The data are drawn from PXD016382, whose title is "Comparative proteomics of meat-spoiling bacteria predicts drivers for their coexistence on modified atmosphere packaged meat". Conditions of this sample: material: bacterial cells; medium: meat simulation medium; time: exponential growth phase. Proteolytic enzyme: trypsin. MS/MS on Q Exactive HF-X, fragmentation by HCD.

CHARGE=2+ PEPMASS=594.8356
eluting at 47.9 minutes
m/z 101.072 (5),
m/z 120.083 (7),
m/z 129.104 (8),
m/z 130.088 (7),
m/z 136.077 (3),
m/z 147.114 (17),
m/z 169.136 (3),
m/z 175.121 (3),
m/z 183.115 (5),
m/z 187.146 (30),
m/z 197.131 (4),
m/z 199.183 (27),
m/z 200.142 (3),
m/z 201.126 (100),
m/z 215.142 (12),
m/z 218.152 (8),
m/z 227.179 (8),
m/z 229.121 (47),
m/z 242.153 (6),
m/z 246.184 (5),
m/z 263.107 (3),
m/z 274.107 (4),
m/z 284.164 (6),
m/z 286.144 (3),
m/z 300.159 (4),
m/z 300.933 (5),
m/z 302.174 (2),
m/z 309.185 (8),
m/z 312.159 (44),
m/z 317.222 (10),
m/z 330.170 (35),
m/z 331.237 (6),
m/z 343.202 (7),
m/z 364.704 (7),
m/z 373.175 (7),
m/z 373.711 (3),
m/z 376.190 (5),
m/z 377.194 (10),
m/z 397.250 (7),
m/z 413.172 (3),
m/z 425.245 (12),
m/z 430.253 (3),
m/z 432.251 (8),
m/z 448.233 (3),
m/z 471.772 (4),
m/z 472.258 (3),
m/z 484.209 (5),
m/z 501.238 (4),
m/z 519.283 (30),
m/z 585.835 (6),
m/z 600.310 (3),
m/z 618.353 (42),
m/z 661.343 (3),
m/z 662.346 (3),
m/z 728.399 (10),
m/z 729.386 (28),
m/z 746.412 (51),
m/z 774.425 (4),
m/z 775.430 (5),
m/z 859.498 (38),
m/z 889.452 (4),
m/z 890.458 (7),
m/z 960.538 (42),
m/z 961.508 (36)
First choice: DLTLQVSDAVK
Estimated probability: 99%
Mods: none
Formula: C51H89N13O19
Explained intensity: 76%
Bonds covered: 9 of 10
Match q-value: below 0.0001
Neutral mass: 1187.657 Da
Ions assigned: {"a2": 201.126, "y7": 746.412, "b2": 229.121, "b3-H2O": 312.159, "y9": 960.538, "y6": 618.353, "y8": 859.498, "b3": 330.170, "internal-LT-CO": 187.146, "y5": 519.283, "y7-NH3": 729.386, "y1": 147.114, "internal-LT": 215.142, "b4-H2O": 425.245, "y7-H2O": 728.399, "y3": 317.222, "y1-H2O": 129.104, "y4": 432.251, "internal-VSDA": 373.175, "y1-NH3": 130.088, "y7-H2O++": 364.704, "internal-TLQ": 343.202, "precursor-H2O++": 585.835, "internal-LQ": 242.153, "y2": 246.184, "immonium Q": 101.072, "y9-H2O++": 471.772, "internal-LT-H2O": 197.131, "internal-SDA": 274.107, "y7++": 373.711, "internal-DAV": 286.144, "y8++": 430.253, "a3": 302.174}